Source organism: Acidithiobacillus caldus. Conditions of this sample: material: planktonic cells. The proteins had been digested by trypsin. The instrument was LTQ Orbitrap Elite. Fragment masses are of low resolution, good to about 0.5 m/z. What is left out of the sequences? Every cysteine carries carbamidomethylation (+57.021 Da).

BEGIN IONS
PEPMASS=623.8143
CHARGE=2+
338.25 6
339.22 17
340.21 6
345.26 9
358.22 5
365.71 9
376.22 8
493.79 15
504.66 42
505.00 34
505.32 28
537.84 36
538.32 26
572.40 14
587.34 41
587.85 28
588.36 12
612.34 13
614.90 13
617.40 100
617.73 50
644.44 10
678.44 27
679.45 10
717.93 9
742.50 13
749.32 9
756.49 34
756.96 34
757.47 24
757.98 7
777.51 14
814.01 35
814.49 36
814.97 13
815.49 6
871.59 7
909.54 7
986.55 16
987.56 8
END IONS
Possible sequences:
  LFDELGPHYR [strong]
Molecular formula: C58H83N15O16
Explained intensity: 18%
Bonds covered: 5 of 9
Taxon: Acidithiobacillus caldus
Fragment annotation: 338.25 -> y2 | 572.40 -> y4 | 742.50 -> y6 | 871.59 -> y7 | 986.55 -> y8 | 493.79 -> y8++ | 376.22 -> b3 | 505.32 -> b4 | 909.54 -> b8 | 612.34 -> y5-NH3 | 358.22 -> b3-H2O | 614.90 -> prec-H2O++ | 987.56 -> y8 iso1